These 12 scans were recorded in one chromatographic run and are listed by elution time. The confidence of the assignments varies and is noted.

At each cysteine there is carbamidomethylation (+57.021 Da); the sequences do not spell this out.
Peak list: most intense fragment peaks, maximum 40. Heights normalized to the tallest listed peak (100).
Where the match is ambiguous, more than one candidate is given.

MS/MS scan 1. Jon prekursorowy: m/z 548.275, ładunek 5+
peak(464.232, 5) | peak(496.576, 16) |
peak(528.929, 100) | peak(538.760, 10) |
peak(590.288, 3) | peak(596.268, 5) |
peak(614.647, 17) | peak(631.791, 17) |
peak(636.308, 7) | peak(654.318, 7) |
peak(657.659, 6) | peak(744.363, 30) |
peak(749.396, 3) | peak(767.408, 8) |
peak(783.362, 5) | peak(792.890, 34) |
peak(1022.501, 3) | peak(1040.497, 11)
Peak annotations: 464.232 = y14+++, 496.576 = y15+++, 528.929 = y16+++, 538.760 = y11++, 590.288 = y6+, 596.268 = y12++, 614.647 = y19+++, 631.791 = y13++, 636.308 = b7-H2O+, 654.318 = b7+, 657.659 = y20+++, 744.363 = y15++, 749.396 = b8-H2O+, 767.408 = b8+, 792.890 = y16++, 1022.501 = b11-H2O+, 1040.497 = b11+
ID: IGTHGTSLESGIPPKADGSEGRPSSSGR, highly likely, 90%
Calculated mass: 2736.3427 Da
Protein: Brefeldin A-inhibited guanine nucleotide-exchange protein 5 (BIG5, F4IXW2)
Neutral mass: 2736.339 Da
Residues whose order the peaks leave open: I1-S7, S10-G11, G18-R22, P23-R28

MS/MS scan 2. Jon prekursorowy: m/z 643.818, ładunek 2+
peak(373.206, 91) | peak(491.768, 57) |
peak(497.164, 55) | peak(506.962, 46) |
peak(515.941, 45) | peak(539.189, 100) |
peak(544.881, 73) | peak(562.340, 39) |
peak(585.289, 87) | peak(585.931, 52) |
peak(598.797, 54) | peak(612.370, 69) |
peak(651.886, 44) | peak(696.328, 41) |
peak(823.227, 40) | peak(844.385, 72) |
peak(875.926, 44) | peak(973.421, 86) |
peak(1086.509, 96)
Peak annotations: 373.206 = y3+, 585.289 = y5+, 696.328 = y6-NH3+, 844.385 = y7+, 973.421 = y8+, 1086.509 = y9+
ID: VTIEMQPDPEK, almost certain, 99%
Calculated mass: 1285.6224 Da
Neutral mass: 1285.621 Da
Residues whose order the peaks leave open: V1-T2, M5-Q6, P7-D8, P9-K11

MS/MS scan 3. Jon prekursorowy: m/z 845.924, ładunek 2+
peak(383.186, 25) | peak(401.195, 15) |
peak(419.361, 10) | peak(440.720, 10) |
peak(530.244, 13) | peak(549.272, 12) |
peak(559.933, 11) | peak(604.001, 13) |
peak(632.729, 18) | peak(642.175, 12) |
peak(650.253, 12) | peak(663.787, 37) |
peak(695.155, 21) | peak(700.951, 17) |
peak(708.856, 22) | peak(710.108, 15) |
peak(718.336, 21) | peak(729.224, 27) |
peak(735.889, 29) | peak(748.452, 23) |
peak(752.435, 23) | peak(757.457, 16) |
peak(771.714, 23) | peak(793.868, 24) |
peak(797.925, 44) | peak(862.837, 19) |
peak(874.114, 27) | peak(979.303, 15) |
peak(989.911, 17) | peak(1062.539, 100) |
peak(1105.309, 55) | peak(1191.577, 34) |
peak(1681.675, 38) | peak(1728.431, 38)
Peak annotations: none
ID: not identified
Neutral mass: 1689.833 Da

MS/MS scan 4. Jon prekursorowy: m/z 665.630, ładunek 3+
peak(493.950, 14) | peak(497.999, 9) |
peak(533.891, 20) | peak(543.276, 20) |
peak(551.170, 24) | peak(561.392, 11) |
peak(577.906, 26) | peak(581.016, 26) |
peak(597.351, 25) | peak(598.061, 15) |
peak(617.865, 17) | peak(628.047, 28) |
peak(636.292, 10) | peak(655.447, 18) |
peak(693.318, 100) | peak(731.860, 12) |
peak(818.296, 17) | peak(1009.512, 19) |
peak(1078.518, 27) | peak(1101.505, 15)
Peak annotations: none
ID: no reliable match
Neutral mass: 1993.868 Da

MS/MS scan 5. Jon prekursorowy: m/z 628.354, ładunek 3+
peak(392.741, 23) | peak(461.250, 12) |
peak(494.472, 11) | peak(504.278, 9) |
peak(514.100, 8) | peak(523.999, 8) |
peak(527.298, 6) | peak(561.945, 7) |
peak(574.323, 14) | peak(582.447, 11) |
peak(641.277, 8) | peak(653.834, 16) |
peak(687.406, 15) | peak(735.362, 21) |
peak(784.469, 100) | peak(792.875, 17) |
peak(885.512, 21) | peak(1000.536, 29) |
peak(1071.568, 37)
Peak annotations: 392.741 = y7++, 687.406 = y6+, 784.469 = y7+
ID: RSSGAIEEIRPDARVVK, about even, 55%
Neutral mass: 1882.040 Da

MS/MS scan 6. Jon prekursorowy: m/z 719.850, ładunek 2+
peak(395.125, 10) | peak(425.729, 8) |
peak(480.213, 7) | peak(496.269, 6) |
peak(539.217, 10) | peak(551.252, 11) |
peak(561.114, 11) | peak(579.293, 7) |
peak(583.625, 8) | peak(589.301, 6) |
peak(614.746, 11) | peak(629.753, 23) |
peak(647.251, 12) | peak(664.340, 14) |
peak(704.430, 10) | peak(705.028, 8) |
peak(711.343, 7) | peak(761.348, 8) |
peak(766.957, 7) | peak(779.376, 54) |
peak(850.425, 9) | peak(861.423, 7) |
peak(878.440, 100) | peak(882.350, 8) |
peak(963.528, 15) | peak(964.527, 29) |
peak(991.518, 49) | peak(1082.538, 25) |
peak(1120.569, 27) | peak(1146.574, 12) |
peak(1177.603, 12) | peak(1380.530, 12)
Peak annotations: none
ID: no confident match
Neutral mass: 1437.685 Da

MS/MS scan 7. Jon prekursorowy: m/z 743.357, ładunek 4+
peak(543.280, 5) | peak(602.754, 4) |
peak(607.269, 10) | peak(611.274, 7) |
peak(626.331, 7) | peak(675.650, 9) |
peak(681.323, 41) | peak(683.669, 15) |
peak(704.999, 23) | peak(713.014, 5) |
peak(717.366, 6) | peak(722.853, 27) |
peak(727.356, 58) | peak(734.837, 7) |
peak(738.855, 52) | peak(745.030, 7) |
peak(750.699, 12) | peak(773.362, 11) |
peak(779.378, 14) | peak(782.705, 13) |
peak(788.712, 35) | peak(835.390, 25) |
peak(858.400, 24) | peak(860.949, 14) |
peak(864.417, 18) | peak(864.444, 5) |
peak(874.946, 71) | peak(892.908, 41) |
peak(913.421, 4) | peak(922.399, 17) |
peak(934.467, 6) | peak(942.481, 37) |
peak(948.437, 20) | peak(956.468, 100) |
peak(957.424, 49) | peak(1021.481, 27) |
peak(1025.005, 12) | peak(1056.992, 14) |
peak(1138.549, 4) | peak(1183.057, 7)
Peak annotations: 602.754 = y10-H2O++, 607.269 = y5+, 683.669 = b17+++, 717.366 = b6+, 727.356 = precursor-CH4SO++++, 738.855 = precursor-H2O++++, 750.699 = b19+++, 788.712 = b20+++, 864.444 = b7+, 874.946 = b15++, 922.399 = y8+, 956.468 = b16++, 1025.005 = b17++
ID: RLENFGFIQFRPGGEYHSNNPEM(ox)SK, more likely than not, 65%
Neutral mass: 2969.399 Da

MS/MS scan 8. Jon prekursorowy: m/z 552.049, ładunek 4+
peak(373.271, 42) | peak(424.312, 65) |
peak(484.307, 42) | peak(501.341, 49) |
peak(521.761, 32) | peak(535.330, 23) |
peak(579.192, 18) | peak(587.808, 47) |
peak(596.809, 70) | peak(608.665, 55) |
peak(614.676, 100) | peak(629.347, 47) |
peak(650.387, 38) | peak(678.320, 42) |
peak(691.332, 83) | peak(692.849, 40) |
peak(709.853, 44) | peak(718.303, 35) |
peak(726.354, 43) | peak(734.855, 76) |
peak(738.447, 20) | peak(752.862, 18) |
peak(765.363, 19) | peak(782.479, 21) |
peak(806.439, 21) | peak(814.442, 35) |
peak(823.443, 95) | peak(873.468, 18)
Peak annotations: none
ID: unidentified
Neutral mass: 2204.167 Da

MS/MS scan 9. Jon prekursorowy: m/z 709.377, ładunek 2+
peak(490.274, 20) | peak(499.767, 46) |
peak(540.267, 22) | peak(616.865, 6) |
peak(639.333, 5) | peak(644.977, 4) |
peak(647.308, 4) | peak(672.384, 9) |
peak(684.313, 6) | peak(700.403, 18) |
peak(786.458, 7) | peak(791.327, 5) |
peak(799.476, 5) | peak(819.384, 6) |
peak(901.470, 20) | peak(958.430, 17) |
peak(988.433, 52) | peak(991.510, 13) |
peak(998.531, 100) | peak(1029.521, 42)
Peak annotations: none
ID: no peptide assigned
Neutral mass: 1416.739 Da
Some peaks fit a peptide that may have been co-isolated: DFKVPLVDDVPDNGNLIGAK (3+), giving 700.403 = b6+, 799.476 = b7+, 901.470 = y9+, 998.531 = y10+, 1029.521 = b9+

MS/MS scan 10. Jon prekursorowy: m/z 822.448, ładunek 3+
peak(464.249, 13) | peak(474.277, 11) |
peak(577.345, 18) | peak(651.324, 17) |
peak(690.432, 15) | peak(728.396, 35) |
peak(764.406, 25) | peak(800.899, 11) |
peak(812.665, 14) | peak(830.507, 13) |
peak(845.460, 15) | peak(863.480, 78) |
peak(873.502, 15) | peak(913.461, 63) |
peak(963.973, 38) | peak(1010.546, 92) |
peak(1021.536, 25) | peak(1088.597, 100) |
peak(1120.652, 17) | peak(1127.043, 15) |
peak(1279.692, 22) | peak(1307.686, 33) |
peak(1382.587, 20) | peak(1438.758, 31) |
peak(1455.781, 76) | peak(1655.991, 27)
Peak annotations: 651.324 = b6+, 728.396 = y15++, 764.406 = b7+, 830.507 = y8+, 845.460 = b8-H2O+, 863.480 = b8+, 1010.546 = b9+, 1088.597 = y11+, 1438.758 = y15-NH3+, 1455.781 = y15+
ID: HPGVPYIVFPGNVGNSTALAEVVK, highly likely, 90%
Calculated mass: 2464.3114 Da
Neutral mass: 2464.322 Da
Residues whose order the peaks leave open: H1-Y6, P10-V13, G14-S16, T17-K24

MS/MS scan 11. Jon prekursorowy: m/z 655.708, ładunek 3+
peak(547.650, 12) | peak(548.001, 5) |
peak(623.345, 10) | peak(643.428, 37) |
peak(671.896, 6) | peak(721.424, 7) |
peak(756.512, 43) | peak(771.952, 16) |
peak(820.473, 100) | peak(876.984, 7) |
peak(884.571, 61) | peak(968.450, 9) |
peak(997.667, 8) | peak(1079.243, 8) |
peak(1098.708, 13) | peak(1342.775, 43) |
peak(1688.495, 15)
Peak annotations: none
ID: not identified
Neutral mass: 1964.102 Da

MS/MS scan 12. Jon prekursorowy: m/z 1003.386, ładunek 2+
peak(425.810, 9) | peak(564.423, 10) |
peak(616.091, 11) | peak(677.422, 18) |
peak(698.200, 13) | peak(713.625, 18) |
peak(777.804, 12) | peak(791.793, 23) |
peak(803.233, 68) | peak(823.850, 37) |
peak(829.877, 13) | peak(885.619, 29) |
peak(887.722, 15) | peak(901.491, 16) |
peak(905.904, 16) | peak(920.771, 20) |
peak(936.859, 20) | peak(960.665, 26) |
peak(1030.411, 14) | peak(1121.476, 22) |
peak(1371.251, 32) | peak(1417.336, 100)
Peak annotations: none
ID: not identified
Neutral mass: 2004.757 Da

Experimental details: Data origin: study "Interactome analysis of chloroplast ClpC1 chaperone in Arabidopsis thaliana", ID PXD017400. The sample is from Arabidopsis thaliana. In vivo substrate trapping of the chloroplast chaperone CLPC1 in Arabidopsis thaliana. Rosette leaf extracts from plants expressing STREPII-tagged CLPC1 wild type or a Walker B trap mutant were affinity purified and analysed by gel-slice LC-MS/MS to find enriched interactors. Strep-Tactin XT affinity purification, SDS-PAGE, 6 gel slices per lane, in-gel trypsin digestion, nanoLC C18 100 min gradient, Q Exactive data-dependent MS/MS. Conditions of this sample: material: rosette leaf, StrepTactin affinity eluate. Proteolytic enzyme: trypsin. The measurements were made on Q Exactive.